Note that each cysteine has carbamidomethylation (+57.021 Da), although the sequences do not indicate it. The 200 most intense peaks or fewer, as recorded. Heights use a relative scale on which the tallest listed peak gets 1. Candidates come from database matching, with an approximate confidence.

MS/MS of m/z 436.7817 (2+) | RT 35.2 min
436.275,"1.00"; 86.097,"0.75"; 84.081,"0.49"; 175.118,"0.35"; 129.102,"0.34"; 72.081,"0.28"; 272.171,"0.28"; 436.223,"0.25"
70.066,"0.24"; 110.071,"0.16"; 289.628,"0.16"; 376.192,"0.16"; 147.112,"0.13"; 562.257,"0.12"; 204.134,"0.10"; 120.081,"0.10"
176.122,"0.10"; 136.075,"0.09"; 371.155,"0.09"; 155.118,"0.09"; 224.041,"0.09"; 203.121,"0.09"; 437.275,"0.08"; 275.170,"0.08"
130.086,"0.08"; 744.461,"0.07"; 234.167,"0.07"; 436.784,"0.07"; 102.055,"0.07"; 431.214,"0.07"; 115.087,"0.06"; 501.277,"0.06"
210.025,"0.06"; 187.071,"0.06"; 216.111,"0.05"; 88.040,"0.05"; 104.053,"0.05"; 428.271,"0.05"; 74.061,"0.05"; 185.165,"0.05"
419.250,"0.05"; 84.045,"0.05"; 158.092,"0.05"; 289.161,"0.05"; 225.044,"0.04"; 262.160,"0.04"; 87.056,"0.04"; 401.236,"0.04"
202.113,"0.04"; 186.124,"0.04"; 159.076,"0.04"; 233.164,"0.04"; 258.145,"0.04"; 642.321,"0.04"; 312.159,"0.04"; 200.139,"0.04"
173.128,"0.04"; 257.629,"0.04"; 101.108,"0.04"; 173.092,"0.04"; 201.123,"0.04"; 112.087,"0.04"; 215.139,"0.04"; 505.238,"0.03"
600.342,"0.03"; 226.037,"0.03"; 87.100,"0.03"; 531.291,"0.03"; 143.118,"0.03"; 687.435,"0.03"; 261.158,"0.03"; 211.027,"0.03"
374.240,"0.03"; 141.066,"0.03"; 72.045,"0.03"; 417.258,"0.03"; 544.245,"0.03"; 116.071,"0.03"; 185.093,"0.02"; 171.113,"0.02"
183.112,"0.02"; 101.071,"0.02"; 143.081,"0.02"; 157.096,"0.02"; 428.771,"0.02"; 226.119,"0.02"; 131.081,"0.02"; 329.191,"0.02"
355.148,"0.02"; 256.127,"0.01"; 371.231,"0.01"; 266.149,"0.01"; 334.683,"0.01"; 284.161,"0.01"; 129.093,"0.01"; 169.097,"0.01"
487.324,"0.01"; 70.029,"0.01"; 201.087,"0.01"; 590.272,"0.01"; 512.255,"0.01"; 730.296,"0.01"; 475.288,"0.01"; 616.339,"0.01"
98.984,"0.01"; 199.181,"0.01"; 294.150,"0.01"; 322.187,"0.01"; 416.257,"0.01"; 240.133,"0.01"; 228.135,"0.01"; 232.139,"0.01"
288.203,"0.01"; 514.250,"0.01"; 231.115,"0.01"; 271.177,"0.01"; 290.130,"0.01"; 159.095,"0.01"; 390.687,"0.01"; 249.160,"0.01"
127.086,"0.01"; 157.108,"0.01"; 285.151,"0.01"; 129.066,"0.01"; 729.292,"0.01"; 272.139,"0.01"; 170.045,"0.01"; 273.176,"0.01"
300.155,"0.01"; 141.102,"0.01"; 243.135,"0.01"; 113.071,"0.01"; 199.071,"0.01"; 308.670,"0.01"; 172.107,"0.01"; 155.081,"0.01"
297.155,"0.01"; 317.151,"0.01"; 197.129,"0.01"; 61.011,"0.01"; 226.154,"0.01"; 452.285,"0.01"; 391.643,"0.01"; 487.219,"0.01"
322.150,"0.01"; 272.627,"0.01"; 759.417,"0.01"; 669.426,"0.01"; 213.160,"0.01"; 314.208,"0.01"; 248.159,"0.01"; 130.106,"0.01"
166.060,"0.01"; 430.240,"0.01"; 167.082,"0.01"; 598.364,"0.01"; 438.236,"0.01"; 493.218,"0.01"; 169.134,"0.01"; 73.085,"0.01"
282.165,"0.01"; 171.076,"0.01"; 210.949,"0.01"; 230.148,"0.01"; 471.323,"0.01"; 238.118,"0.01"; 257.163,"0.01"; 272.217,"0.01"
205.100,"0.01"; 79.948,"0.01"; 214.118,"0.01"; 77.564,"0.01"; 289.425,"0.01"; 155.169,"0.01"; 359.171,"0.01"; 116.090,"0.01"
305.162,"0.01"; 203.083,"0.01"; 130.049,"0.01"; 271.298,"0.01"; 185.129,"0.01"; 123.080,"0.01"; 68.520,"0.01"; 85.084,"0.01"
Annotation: {"147.11": "y1", "204.13": "y2", "275.17": "y3", "374.24": "y4", "487.32": "y5", "687.44": "y7", "744.46": "y8", "186.12": "b2", "669.43": "b7", "129.10": "y1-H2O", "130.09": "y1-NH3", "257.16": "y3-H2O", "258.15": "y3-NH3", "169.10": "b2-NH3", "256.13": "b3-NH3", "101.11": "a1", "428.27": "precursor-NH3++", "436.78": "precursor++", "228.14": "internal VAG", "314.21": "internal SIL", "371.23": "internal GSIL", "72.08": "imm. V", "84.08": "imm. K-NH3", "86.10": "imm. L/I", "73.09": "imm. V isotope", "85.08": "imm. K-NH3 isotope", "87.10": "imm. L/I isotope", "130.11": "y1-H2O isotope", "428.77": "precursor-NH3++ isotope"}
ID: KGSILVAGK
Match confidence: 99%
Next best: none
Modified residues: none | Formula: C39H73N11O11 | Share of listed intensity explained: 30% | Bonds covered: 7 of 8 | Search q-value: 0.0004 | Taxon: Mus musculus | Order taken from the database: S3-I4

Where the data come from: Sample source (organism): Mus musculus. The digesting enzyme was trypsin. The mass spectrometer used for acquisition was Q Exactive Plus.